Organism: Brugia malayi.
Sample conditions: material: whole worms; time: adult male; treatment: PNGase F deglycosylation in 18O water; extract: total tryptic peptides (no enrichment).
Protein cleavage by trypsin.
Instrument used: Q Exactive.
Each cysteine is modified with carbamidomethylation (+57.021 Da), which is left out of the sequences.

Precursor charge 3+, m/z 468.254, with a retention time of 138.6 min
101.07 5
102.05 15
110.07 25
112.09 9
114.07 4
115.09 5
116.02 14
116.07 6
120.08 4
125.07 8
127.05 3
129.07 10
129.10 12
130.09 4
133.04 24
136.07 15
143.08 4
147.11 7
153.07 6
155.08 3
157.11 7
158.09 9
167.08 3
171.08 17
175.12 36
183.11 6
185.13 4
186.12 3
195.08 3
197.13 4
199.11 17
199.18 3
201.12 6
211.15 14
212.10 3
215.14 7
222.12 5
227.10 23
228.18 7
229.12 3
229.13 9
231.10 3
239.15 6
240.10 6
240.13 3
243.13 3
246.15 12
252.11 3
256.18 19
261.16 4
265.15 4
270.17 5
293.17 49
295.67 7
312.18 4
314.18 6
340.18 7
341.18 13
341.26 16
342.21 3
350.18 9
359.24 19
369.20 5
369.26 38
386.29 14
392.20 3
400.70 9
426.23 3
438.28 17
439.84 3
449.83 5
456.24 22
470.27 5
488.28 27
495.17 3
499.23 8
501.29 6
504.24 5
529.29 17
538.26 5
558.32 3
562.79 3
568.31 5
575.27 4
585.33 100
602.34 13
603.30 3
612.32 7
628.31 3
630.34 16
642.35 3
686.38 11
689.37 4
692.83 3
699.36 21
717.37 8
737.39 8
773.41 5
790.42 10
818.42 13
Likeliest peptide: RVLCTSTPELAR
Confidence in the match: almost certain, 99%
Mods: only the fixed ones; Matched intensity: 63%; Bond coverage: 10 of 11; Measured neutral mass: 1401.740 Da
Fragment assignments:
m/z 102.05: immonium E
m/z 112.09: immonium R-NH3
m/z 120.08: b2-NH3^2+
m/z 133.04: immonium C(cam)
m/z 157.11: y1-H2O
m/z 158.09: y1-NH3
m/z 175.12: y1
m/z 185.13: int. LA
m/z 199.11: int. TP
m/z 215.14: int. EL-CO
m/z 227.10: int. PE
m/z 228.18: a2
m/z 229.13: y2-NH3
m/z 239.15: b2-NH3
m/z 243.13: int. EL
m/z 246.15: y2
m/z 256.18: b2
m/z 265.15: b4^2+
m/z 293.17: y5^2+
m/z 340.18: int. PEL
m/z 341.26: a3
m/z 342.21: y3-NH3
m/z 350.18: b6-H2O^2+
m/z 359.24: y3
m/z 369.26: b3
m/z 400.70: b7-H2O^2+
m/z 470.27: y4-H2O
m/z 488.28: y4
m/z 501.29: a4
m/z 529.29: b4
m/z 568.31: y5-NH3
m/z 585.33: y5
m/z 602.34: a5
m/z 612.32: b5-H2O
m/z 630.34: b5
m/z 686.38: y6
m/z 689.37: a6
m/z 699.36: b6-H2O
m/z 717.37: b6
m/z 773.41: y7
m/z 790.42: a7
m/z 818.42: b7